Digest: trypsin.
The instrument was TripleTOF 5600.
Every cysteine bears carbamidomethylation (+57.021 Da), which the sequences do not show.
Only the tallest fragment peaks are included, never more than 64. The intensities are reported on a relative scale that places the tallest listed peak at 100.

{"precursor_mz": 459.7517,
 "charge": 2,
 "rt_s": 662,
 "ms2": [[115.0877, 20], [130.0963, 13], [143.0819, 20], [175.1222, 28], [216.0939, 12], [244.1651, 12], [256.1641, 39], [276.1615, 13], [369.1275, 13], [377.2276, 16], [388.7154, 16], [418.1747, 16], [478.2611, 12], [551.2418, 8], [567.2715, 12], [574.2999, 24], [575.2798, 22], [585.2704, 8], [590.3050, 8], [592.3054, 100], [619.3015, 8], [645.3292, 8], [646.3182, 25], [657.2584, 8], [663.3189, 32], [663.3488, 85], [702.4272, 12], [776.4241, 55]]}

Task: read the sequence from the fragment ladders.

The precursor has m/z 459.7517 and charge 2+, which gives a neutral mass of 917.489 Da.

We read the y series from the C-terminus, starting from water plus a proton (19.018):
y1 175.1222: +156.1044 = R
y2 276.1615: +101.0393 = T
y4 478.2611: +202.0996 = tentatively T + T
y5 592.3054: +114.0443 = N
y6 663.3488: +71.0434 = A
y7 776.4241: +113.0753 = L/I
From the final y ion to the full peptide (MH+): 142.07 = tentatively A + A

b series, N-terminal residue first, counted from a proton (1.007):
b2 143.0819: +142.0746 = tentatively A + A
b3 256.1641: +113.0822 = L/I

These steps get as far as [142.0746 Da]LAN[202.0996 Da]TR, leaving the gaps open. I and L are not distinguished.

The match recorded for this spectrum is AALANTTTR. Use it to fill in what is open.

The gap of 142.0746 is AA, calculated 142.074.
The gap of 202.0996 is TT, calculated 202.095.
Peptide mass: 917.493 Da (calculated).

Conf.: high
Fragment matches:
- a2, 115.0877
- b2, 143.0819
- y1, 175.1222
- int(NT), 216.0939
- b3, 256.1641
- y2, 276.1615
- y7 2+, 388.7154
- y4, 478.2611
- y5-H2O, 574.2999
- y5-NH3, 575.2798
- y5, 592.3054
- y6-H2O, 645.3292
- y6-NH3, 646.3182
- y6, 663.3488
- y7, 776.4241